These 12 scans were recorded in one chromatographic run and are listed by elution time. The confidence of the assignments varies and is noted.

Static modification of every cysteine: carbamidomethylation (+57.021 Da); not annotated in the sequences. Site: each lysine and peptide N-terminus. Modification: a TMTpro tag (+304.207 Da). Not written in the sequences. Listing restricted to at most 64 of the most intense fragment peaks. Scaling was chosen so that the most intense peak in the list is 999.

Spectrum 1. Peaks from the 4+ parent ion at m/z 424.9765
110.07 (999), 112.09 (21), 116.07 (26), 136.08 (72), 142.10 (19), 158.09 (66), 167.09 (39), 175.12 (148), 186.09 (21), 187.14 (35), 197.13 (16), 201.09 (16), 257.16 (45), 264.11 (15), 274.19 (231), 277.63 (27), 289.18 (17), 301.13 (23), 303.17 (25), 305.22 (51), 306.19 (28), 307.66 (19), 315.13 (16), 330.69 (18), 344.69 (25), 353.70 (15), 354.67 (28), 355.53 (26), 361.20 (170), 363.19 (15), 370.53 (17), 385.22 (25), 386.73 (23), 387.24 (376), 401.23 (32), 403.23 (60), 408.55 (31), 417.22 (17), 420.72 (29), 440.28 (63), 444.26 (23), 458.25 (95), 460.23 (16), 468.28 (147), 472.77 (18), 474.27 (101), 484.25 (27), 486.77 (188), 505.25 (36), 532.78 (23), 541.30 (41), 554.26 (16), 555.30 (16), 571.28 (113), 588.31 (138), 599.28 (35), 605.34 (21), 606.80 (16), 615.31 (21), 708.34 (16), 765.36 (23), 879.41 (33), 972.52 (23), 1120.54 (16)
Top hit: YHT(-h2o)INGHNAEVR
Confidence in the match: fairly high, 90%
Modifications: dehydration on T3 | Mass error: +0.2 ppm | Source protein: Heterogeneous nuclear ribonucleoproteins A2/B1 (HNRNPA2B1, P22626) | Residues: 174-185 | Organism: Homo sapiens | Neutral mass: 1695.877 Da
Fragment annotation: {"175.12": "y1 +R", "274.19": "y2 +V", "403.23": "y3 +E", "474.27": "y4 +A", "588.31": "y5 +N", "363.19": "y6^2+ +H", "615.31": "y11^2+", "468.28": "b1 +Y", "605.34": "b2 +H", "303.17": "b2^2+", "344.69": "b3^2+ +T(-h2o)", "401.23": "b4^2+ +I", "458.25": "b5^2+ +N", "972.52": "b6 +G", "486.77": "b6^2+", "555.30": "b7^2+ +H", "370.53": "b7^3+", "408.55": "b8^3+ +N", "158.09": "y1-NH3", "257.16": "y2-NH3", "385.22": "y3-H2O", "571.28": "y5-NH3", "708.34": "y6-NH3", "354.67": "y6-NH3^2+", "765.36": "y7-NH3", "879.41": "y8-NH3", "606.80": "y11-NH3^2+", "440.28": "a1", "420.72": "p-NH3^4+", "186.09": "int. NA", "197.13": "int. T(-h2o)I", "201.09": "int. AE", "315.13": "int. NAE", "110.07": "imm(H)", "112.09": "imm(R-NH3)", "136.08": "imm(Y)", "305.22": "cleaved tag"}

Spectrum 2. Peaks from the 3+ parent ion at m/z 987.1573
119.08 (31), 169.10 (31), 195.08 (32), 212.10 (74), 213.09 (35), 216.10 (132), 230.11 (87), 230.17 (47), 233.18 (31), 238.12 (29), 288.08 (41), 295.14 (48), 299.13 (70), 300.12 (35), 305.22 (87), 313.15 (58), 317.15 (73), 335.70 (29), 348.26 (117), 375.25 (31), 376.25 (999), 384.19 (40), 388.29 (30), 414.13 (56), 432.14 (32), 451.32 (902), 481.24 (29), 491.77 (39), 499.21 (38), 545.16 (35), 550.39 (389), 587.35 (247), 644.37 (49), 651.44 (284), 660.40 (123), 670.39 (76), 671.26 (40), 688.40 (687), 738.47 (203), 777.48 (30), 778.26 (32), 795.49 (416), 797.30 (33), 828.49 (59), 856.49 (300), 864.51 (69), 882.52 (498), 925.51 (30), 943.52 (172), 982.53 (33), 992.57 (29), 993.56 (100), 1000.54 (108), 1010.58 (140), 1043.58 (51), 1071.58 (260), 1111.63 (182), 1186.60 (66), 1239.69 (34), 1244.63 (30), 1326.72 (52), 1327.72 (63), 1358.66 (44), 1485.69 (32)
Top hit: APNTPASGAN(deam)GDGSMSQTQSGSTVK
Confidence in the match: high, 99%
Modifications: deamidation on N10 | Mass error: +0.5 ppm | Source protein: Protease 1 (P15636) | Residues: 287-311 | Organism: Achromobacter lyticus | Neutral mass: 2958.450 Da
Fragment annotation: {"451.32": "y1 +K", "550.39": "y2 +V", "651.44": "y3 +T", "738.47": "y4 +S", "795.49": "y5 +G", "882.52": "y6 +S", "1010.58": "y7 +Q", "1111.63": "y8 +T", "1239.69": "y9 +Q", "1326.72": "y10 +S", "376.25": "b1 +A", "587.35": "b3 +PN", "688.40": "b4 +T", "856.49": "b6 +PA", "943.52": "b7 +S", "1000.54": "b8 +G", "1071.58": "b9 +A", "1186.60": "b10 +N(deam)", "1358.66": "b12 +GD", "777.48": "y5-H2O", "864.51": "y6-H2O", "992.57": "y7-H2O", "993.56": "y7-NH3", "670.39": "b4-H2O", "925.51": "b7-H2O", "982.53": "b8-H2O", "1485.69": "b14-NH3", "348.26": "a1", "660.40": "a4", "828.49": "a6", "1043.58": "a9", "169.10": "int. PA", "212.10": "int. PN", "216.10": "int. NT", "230.11": "int. QT", "288.08": "int. N(deam)GD", "295.14": "int. PNT-H2O", "299.13": "int. SQT-H2O", "313.15": "int. PNT", "317.15": "int. SQT", "384.19": "int. NTPA", "481.24": "int. PNTPA", "499.21": "int. PASGAN(deam)", "305.22": "cleaved tag", "1327.72": "y10 M+1"}

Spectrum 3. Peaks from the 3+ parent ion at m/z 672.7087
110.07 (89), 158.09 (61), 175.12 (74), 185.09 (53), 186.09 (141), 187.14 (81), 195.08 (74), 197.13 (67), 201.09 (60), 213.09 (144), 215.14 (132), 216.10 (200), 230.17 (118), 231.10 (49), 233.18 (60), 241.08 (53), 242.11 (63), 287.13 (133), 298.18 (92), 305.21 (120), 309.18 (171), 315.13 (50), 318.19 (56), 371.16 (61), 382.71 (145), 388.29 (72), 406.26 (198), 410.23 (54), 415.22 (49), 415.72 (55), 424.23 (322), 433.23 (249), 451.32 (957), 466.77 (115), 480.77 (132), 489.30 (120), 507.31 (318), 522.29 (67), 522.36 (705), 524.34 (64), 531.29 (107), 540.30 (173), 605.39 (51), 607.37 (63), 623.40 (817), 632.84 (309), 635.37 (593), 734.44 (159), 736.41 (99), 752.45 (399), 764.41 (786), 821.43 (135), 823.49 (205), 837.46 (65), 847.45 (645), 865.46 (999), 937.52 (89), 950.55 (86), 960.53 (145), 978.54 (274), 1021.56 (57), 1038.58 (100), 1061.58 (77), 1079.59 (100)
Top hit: TTQETITNAETAK
Confidence in the match: high, 99%
Modifications: only the fixed ones | Mass error: +0.5 ppm | Source protein: Glucose-6-phosphate isomerase (GPI, P06744) | Residues: 214-226 | Organism: Homo sapiens | Neutral mass: 2015.104 Da
Fragment annotation: {"451.32": "y1 +K", "522.36": "y2 +A", "623.40": "y3 +T", "752.45": "y4 +E", "823.49": "y5 +A", "937.52": "y6 +N", "1038.58": "y7 +T", "406.26": "b1 +T", "507.31": "b2 +T", "635.37": "b3 +Q", "764.41": "b4 +E", "865.46": "b5 +T", "978.54": "b6 +I", "1079.59": "b7 +T", "605.39": "y3-H2O", "734.44": "y4-H2O", "1021.56": "y7-NH3", "489.30": "b2-H2O", "847.45": "b5-H2O", "960.53": "b6-H2O", "1061.58": "b7-H2O", "607.37": "a3", "736.41": "a4", "837.46": "a5", "950.55": "a6", "158.09": "int. NA-CO", "186.09": "int. NA", "187.14": "int. TI-CO", "197.13": "int. TI-H2O", "201.09": "int. AE", "213.09": "int. ET-H2O", "215.14": "int. TI", "216.10": "int. TN", "231.10": "int. ET", "287.13": "int. TNA", "315.13": "int. NAE", "305.21": "cleaved tag"}

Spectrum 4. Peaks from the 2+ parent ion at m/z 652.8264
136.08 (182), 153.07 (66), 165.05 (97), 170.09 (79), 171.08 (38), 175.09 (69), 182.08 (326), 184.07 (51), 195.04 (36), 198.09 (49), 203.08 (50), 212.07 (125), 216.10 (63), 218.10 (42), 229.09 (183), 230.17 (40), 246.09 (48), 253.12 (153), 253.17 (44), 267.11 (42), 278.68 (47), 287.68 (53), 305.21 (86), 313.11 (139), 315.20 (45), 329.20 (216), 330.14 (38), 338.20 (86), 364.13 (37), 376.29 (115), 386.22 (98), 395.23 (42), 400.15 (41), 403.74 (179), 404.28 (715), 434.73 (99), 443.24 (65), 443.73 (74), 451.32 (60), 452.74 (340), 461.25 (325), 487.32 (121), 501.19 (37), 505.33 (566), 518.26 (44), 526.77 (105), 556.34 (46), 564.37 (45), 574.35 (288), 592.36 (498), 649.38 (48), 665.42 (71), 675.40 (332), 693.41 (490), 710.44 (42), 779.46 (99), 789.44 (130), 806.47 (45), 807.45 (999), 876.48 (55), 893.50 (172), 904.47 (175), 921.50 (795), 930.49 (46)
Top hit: VTSTNNMAY
Confidence in the match: high, 99%
Modifications: only the fixed ones | Mass error: -1.6 ppm | Source protein: PDZ and LIM domain protein 5 (PDLIM5, Q96HC4) | Residues: 117-125 | Organism: Homo sapiens | Neutral mass: 1303.638 Da
Fragment annotation: {"182.08": "y1 +Y", "253.12": "y2 +A", "404.28": "b1 +V", "505.33": "b2 +T", "592.36": "b3 +S", "693.41": "b4 +T", "807.45": "b5 +N", "921.50": "b6 +N", "487.32": "b2-H2O", "574.35": "b3-H2O", "675.40": "b4-H2O", "789.44": "b5-H2O", "904.47": "b6-NH3", "376.29": "a1", "564.37": "a3", "665.42": "a4", "779.46": "a5", "893.50": "a6", "175.09": "int. MA-CO", "198.09": "int. TN-H2O", "203.08": "int. MA", "216.10": "int. TN", "218.10": "int. NM-CO", "229.09": "int. NN", "246.09": "int. NM", "330.14": "int. TNN", "136.08": "imm(Y)", "305.21": "cleaved tag"}

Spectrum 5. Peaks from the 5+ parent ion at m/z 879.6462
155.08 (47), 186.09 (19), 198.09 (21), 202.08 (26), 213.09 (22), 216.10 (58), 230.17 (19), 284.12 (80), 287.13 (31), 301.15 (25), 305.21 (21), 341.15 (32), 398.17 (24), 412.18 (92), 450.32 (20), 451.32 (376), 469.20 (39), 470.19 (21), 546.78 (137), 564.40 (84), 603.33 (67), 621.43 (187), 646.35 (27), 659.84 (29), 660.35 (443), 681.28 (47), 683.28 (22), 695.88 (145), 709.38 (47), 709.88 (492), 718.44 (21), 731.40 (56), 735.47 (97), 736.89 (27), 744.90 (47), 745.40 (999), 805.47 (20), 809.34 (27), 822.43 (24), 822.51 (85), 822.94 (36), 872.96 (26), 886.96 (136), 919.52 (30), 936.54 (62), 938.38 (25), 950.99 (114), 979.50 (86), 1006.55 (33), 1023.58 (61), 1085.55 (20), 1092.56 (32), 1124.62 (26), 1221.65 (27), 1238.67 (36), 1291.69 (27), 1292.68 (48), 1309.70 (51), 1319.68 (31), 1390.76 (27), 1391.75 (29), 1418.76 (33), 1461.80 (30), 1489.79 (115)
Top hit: STRPGSSDINVAPGEQGPDQEETNTLVANTSNSNGLK at M+1
Confidence in the match: fairly high, 90%
Close rivals: STRPGSSDINVAPGEQGPDQEETN(deam)TLVANTSNSNGLK, very low, 5%
A deamidated peptide is hard to tell from a heavier isotope of the unmodified one.
Modifications: only the fixed ones | Source protein: Proton-coupled zinc antiporter SLC30A1 (SLC30A1, Q9Y6M5) | Residues: 167-203 | Organism: Homo sapiens | Neutral mass: 4393.195 Da (M+1 peak)
Fragment annotation, assuming the first: {"451.32": "y1 +K", "564.40": "y2 +L", "621.43": "y3 +G", "735.47": "y4 +N", "936.54": "y6 +NS", "1023.58": "y7 +S", "1124.62": "y8 +T", "1238.67": "y9 +N", "1309.70": "y10 +A", "1092.56": "b8", "546.78": "b8^2+", "603.33": "b9^2+ +I", "1319.68": "b10 +N", "660.35": "b10^2+", "1418.76": "b11 +V", "709.88": "b11^2+", "1489.79": "b12 +A", "745.40": "b12^2+", "886.96": "b15^2+ +PGE", "950.99": "b16^2+ +Q", "979.50": "b17^2+ +G", "1085.55": "b19^2+ +PD", "718.44": "y4-NH3", "805.47": "y5-NH3", "919.52": "y6-NH3", "1006.55": "y7-NH3", "1221.65": "y9-NH3", "1291.69": "y10-H2O", "1292.68": "y10-NH3", "646.35": "y10-H2O^2+", "1390.76": "y11-H2O", "1391.75": "y11-NH3", "695.88": "y11-H2O^2+", "736.89": "b12-NH3^2+", "1461.80": "a12", "155.08": "int. PG", "186.09": "int. QG", "198.09": "int. TN-H2O", "202.08": "int. SN", "213.09": "int. PD", "216.10": "int. TN", "284.12": "int. PGE", "287.13": "int. ANT", "341.15": "int. PDQ", "398.17": "int. QGPD", "412.18": "int. PGEQ", "469.20": "int. PGEQG", "470.19": "int. PDQE", "305.21": "cleaved tag"}

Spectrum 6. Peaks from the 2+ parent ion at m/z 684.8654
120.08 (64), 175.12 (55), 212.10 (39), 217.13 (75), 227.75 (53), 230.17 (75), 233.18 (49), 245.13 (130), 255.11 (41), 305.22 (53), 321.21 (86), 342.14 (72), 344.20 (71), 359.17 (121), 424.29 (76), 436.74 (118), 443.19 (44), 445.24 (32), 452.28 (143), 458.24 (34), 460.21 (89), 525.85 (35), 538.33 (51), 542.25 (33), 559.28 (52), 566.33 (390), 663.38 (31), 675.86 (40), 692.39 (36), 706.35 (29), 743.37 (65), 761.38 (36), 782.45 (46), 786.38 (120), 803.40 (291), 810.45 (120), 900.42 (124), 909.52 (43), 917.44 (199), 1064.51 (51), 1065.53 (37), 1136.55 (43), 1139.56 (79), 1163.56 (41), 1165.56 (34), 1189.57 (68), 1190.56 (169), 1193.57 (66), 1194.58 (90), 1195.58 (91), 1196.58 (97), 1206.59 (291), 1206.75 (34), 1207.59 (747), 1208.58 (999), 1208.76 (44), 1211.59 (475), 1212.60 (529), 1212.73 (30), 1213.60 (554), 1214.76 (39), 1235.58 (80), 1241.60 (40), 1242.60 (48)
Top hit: FNPFVTSD(-h2o)R
Confidence in the match: medium, 75%
Close rivals: FNPFVTS(-h2o)DR, very low, 10%
Too few site-determining ions to place the modification firmly.
Neutral mass: 1367.716 Da
Fragment annotation, assuming the first: {"175.12": "y1 +R", "359.17": "y3 +SD(-h2o)", "460.21": "y4 +T", "559.28": "y5 +V", "706.35": "y6 +F", "803.40": "y7 +P", "917.44": "y8 +N", "452.28": "b1 +F", "566.33": "b2 +N", "663.38": "b3 +P", "810.45": "b4 +F", "909.52": "b5 +V", "255.11": "y2-NH3", "342.14": "y3-NH3", "443.19": "y4-NH3", "542.25": "y5-NH3", "786.38": "y7-NH3", "900.42": "y8-NH3", "424.29": "a1", "538.33": "a2", "782.45": "a4", "675.86": "p-H2O^2+", "344.20": "int. PFV", "445.24": "int. PFVT", "458.24": "int. NPFV", "120.08": "imm(F)", "305.22": "cleaved tag"}

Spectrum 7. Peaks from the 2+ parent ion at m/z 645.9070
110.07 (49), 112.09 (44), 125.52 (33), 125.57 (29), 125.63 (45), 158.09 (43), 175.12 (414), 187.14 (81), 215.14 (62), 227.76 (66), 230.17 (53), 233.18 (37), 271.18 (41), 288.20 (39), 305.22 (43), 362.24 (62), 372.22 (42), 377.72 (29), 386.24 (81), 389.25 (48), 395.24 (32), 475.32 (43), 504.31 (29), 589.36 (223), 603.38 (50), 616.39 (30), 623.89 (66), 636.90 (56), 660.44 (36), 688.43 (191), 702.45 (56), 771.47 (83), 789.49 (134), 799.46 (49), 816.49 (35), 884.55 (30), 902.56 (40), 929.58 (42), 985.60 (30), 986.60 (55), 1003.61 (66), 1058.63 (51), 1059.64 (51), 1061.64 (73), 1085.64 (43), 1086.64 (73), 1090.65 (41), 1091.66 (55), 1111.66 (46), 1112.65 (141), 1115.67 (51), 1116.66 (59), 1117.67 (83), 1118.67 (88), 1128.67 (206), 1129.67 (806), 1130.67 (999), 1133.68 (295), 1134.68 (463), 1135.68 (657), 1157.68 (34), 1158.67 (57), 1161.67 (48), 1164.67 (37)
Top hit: GLNVTLTIR
Confidence in the match: high, 99%
Modifications: only the fixed ones | Mass error: +0.2 ppm | Neutral mass: 1289.799 Da
Fragment annotation: {"175.12": "y1 +R", "288.20": "y2 +I", "389.25": "y3 +T", "603.38": "y5 +TL", "702.45": "y6 +V", "816.49": "y7 +N", "929.58": "y8 +L", "362.24": "b1 +G", "475.32": "b2 +L", "589.36": "b3 +N", "688.43": "b4 +V", "789.49": "b5 +T", "902.56": "b6 +L", "1003.61": "b7 +T", "158.09": "y1-NH3", "271.18": "y2-NH3", "372.22": "y3-NH3", "799.46": "y7-NH3", "771.47": "b5-H2O", "884.55": "b6-H2O", "985.60": "b7-H2O", "660.44": "a4", "636.90": "p-H2O^2+", "112.09": "imm(R-NH3)", "305.22": "cleaved tag"}

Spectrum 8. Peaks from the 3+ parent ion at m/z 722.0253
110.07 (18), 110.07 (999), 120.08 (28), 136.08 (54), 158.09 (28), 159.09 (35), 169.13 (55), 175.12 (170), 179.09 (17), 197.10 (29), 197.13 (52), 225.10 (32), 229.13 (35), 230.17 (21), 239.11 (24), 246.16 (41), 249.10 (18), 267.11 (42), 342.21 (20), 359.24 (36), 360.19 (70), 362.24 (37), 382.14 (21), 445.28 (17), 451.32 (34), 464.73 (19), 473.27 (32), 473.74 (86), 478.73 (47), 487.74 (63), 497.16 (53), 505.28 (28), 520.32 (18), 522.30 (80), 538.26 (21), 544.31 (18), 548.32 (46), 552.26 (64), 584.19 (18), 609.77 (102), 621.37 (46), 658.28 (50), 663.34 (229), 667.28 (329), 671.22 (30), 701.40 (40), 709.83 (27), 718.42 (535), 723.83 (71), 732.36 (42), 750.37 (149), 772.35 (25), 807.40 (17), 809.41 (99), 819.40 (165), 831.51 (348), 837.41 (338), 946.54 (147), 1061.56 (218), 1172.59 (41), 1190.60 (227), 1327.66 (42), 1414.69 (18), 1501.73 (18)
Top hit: GWDSSHEDDLPVYLAR
Confidence in the match: high, 99%
Modifications: only the fixed ones | Mass error: -0.8 ppm | Source protein: Isoform LCRMP-4 of Dihydropyrimidinase-related protein 3 (DPYSL3, Q14195-2) | Residues: 7-22 | Organism: Homo sapiens | Neutral mass: 2163.054 Da
Fragment annotation: {"175.12": "y1 +R", "246.16": "y2 +A", "359.24": "y3 +L", "522.30": "y4 +Y", "621.37": "y5 +V", "718.42": "y6 +P", "831.51": "y7 +L", "946.54": "y8 +D", "1061.56": "y9 +D", "1190.60": "y10 +E", "1327.66": "y11 +H", "1414.69": "y12 +S", "1501.73": "y13 +S", "362.24": "b1 +G", "548.32": "b2 +W", "663.34": "b3 +D", "750.37": "b4 +S", "837.41": "b5 +S", "487.74": "b6^2+ +H", "552.26": "b7^2+ +E", "609.77": "b8^2+ +D", "667.28": "b9^2+ +D", "723.83": "b10^2+ +L", "772.35": "b11^2+ +P", "158.09": "y1-NH3", "229.13": "y2-NH3", "342.21": "y3-NH3", "505.28": "y4-NH3", "701.40": "y6-NH3", "1172.59": "y10-H2O", "732.36": "b4-H2O", "819.40": "b5-H2O", "478.73": "b6-H2O^2+", "658.28": "b9-H2O^2+", "520.32": "a2", "809.41": "a5", "169.13": "int. PV-CO", "197.10": "int. SH-CO", "197.13": "int. PV", "225.10": "int. SH", "239.11": "int. HE-CO", "249.10": "int. HE-H2O", "267.11": "int. HE", "360.19": "int. PVY", "382.14": "int. HED", "473.27": "int. LPVY", "497.16": "int. HEDD", "544.31": "int. PVYLA", "110.07": "imm(H)", "136.08": "imm(Y)", "159.09": "imm(W)"}

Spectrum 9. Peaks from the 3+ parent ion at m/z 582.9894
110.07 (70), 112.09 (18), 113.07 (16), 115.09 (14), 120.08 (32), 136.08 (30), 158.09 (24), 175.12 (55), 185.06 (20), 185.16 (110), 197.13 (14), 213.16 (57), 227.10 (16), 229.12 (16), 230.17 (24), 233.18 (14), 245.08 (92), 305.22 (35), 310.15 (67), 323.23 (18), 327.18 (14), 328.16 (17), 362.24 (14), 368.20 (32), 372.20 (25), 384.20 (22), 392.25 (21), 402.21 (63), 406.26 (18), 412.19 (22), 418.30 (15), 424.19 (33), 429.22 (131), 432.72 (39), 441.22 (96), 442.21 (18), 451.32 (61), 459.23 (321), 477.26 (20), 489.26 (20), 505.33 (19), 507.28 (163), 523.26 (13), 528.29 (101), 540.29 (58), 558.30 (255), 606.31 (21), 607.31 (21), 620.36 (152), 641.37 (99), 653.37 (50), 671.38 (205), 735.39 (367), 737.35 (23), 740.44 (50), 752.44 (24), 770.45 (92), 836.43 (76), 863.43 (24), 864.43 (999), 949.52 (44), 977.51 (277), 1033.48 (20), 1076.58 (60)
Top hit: SDIDEIVLVGGST(-h2o)R
Confidence in the match: low, 55%
Close rivals: SDIDEIVLVGGS(-h2o)TR, very low, 35%
Too few site-determining ions to place the modification firmly.
Source protein: Endoplasmic reticulum chaperone BiP (HSPA5, P11021) | Residues: 354-367 | Organism: Homo sapiens | Neutral mass: 1745.946 Da
Fragment annotation, assuming the first: {"175.12": "y1 +R", "402.21": "y4 +GST(-h2o)", "459.23": "y5 +G", "558.30": "y6 +V", "671.38": "y7 +L", "770.45": "y8 +V", "392.25": "b1 +S", "507.28": "b2 +D", "620.36": "b3 +I", "735.39": "b4 +D", "864.43": "b5 +E", "977.51": "b6 +I", "1076.58": "b7 +V", "158.09": "y1-NH3", "327.18": "y3-H2O", "328.16": "y3-NH3", "384.20": "y4-H2O", "441.22": "y5-H2O", "442.21": "y5-NH3", "540.29": "y6-H2O", "653.37": "y7-H2O", "752.44": "y8-H2O", "489.26": "b2-H2O", "836.43": "a5", "949.52": "a6", "185.16": "int. IV-CO", "213.16": "int. IV", "229.12": "int. DI", "245.08": "int. DE", "112.09": "imm(R-NH3)", "305.22": "cleaved tag"}

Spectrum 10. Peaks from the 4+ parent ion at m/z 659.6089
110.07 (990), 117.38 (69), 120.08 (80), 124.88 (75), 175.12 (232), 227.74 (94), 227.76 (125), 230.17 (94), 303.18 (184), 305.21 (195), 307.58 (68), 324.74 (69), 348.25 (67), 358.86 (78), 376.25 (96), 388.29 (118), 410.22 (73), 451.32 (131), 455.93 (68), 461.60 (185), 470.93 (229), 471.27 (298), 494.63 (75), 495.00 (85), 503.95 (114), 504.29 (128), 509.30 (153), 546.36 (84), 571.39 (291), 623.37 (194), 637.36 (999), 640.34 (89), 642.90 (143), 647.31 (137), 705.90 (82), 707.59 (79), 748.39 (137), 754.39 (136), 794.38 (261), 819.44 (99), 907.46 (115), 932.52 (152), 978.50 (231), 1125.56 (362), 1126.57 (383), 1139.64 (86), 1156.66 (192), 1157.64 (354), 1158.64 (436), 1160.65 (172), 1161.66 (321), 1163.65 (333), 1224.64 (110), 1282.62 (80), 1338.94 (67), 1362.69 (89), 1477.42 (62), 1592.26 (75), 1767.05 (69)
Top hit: GFMSNKHVFAIFNTEQR at M+1
Confidence in the match: high, 99%
Modifications: only the fixed ones | Source protein: Dynamin-2 (DNM2, P50570) | Residues: 578-594 | Organism: Homo sapiens | Neutral mass: 2634.406 Da (M+1 peak)
Fragment annotation: {"175.12": "y1 +R", "303.18": "y2 +Q", "647.31": "y5 +NTE", "794.38": "y6 +F", "907.46": "y7 +I", "978.50": "y8 +A", "1125.56": "y9 +F", "1224.64": "y10 +V", "509.30": "b2 +GF", "640.34": "b3 +M", "637.36": "b6^2+ +SNK", "705.90": "b7^2+ +H", "470.93": "b7^3+", "503.95": "b8^3+ +V", "110.07": "imm(H)", "120.08": "imm(F)", "305.21": "cleaved tag", "471.27": "b7^3+ M+1", "504.29": "b8^3+ M+1", "1126.57": "y9 M+1"}

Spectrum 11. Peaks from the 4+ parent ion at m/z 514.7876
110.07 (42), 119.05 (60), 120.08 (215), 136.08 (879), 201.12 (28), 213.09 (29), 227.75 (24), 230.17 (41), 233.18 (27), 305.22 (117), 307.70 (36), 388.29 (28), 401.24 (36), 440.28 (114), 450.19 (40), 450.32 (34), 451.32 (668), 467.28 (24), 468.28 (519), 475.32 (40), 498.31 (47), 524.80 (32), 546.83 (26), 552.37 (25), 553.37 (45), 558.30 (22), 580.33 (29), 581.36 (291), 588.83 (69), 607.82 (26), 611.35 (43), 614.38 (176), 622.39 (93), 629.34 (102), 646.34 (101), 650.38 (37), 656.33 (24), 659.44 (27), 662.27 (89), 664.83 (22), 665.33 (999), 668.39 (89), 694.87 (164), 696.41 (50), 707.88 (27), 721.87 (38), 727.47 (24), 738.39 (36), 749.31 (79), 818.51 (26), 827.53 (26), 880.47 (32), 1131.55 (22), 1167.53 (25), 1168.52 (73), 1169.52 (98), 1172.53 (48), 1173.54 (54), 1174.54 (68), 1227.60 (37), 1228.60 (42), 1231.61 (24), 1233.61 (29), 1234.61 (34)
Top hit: unknown
Neutral mass: 2055.121 Da

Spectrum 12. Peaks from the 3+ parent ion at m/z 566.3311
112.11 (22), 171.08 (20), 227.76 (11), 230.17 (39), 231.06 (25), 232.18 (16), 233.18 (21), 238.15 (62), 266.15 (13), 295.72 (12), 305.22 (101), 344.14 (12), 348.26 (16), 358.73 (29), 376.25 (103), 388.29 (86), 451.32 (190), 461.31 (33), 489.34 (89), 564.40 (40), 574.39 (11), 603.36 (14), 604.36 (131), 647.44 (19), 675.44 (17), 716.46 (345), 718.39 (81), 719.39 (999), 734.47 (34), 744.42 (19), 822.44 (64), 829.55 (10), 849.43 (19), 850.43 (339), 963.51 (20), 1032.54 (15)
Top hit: ALDDMIST(-h2o)LK
Confidence in the match: medium, 75%
Close rivals: ALDDMIS(-h2o)TLK, very low, 15%
Too few site-determining ions to place the modification firmly.
Source protein: T-complex protein 1 subunit gamma (CCT3, P49368) | Residues: 129-138 | Organism: Homo sapiens | Neutral mass: 1695.971 Da
Fragment annotation, assuming the first: {"451.32": "y1 +K", "564.40": "y2 +L", "647.44": "y3 +T(-h2o)", "734.47": "y4 +S", "376.25": "b1 +A", "489.34": "b2 +L", "604.36": "b3 +D", "719.39": "b4 +D", "850.43": "b5 +M", "963.51": "b6 +I", "716.46": "y4-H2O", "358.73": "y4-H2O^2+", "829.55": "y5-H2O", "1032.54": "b7-H2O", "348.26": "a1", "822.44": "a5", "171.08": "int. ST(-h2o)", "231.06": "int. DD", "344.14": "int. LDD", "305.22": "cleaved tag"}

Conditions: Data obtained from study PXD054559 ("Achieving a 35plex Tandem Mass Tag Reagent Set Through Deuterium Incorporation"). Source species: Homo sapiens. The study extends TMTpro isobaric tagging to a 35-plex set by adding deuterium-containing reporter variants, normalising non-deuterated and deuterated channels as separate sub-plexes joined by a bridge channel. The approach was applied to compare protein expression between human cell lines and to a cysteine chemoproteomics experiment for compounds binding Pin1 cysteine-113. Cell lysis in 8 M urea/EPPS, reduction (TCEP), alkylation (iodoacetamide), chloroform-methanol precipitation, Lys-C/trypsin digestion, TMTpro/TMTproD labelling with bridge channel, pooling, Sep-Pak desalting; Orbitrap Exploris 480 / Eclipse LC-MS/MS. Sample details: material: cells. For digestion, trypsin was used. The fragmentation method was HCD.